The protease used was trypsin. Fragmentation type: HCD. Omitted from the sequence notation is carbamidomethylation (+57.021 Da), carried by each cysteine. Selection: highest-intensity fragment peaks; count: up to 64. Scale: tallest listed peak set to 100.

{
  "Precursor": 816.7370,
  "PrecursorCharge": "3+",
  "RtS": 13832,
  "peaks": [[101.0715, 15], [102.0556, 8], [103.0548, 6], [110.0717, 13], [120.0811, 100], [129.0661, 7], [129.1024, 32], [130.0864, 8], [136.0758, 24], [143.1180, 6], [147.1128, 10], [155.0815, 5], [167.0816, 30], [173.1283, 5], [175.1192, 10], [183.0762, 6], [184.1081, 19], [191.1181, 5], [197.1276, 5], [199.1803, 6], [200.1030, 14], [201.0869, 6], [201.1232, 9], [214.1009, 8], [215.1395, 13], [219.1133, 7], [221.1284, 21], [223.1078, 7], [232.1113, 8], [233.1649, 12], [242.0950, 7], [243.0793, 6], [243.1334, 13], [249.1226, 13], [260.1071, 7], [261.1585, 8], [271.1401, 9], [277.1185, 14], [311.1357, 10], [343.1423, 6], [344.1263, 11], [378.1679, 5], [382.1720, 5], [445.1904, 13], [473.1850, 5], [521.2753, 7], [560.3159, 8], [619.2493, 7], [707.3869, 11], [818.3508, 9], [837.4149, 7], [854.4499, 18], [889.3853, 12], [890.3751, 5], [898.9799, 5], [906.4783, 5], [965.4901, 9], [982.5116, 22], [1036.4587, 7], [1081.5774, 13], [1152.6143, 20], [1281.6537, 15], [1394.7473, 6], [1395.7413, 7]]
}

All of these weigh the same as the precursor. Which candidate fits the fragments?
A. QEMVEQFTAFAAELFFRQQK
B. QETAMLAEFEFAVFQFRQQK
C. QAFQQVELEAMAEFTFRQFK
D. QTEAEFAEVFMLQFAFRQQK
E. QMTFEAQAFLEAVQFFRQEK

Option E, QMTFEAQAFLEAVQFFRQEK. Matched b and y ions stand at 1 for A, 1 for B, 2 for C, 1 for D and 11 for E.

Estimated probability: 99%
What each peak is: [(147.1128, "y(1)"), (560.3159, "y(4)"), (707.3869, "y(5)"), (854.4499, "y(6)"), (982.5116, "y(7)"), (1081.5774, "y(8)"), (1152.6143, "y(9)"), (1281.6537, "y(10)"), (1394.7473, "y(11)"), (906.4783, "y(15)++"), (260.1071, "b(2)"), (129.1024, "y(1)-H2O"), (130.0864, "y(1)-NH3"), (837.4149, "y(6)-NH3"), (965.4901, "y(7)-NH3"), (242.0950, "b(2)-H2O"), (243.0793, "b(2)-NH3"), (343.1423, "b(3)-H2O"), (344.1263, "b(3)-NH3"), (619.2493, "b(5)-H2O"), (818.3508, "b(7)-H2O"), (889.3853, "b(8)-H2O"), (890.3751, "b(8)-NH3"), (1036.4587, "b(9)-H2O"), (101.0715, "a(1)"), (232.1113, "a(2)"), (183.0762, "internal EA-H2O"), (191.1181, "internal AF-CO"), (200.1030, "internal AQ"), (201.0869, "internal EA"), (215.1395, "internal LE-CO"), (219.1133, "internal AF"), (221.1284, "internal TF-CO"), (233.1649, "internal FL-CO"), (243.1334, "internal LE"), (249.1226, "internal TF"), (261.1585, "internal FL"), (271.1401, "internal AQA"), (277.1185, "internal FE"), (378.1679, "internal TFE"), (102.0556, "imm(E)"), (120.0811, "imm(F)"), (1395.7413, "y(11) 13C")]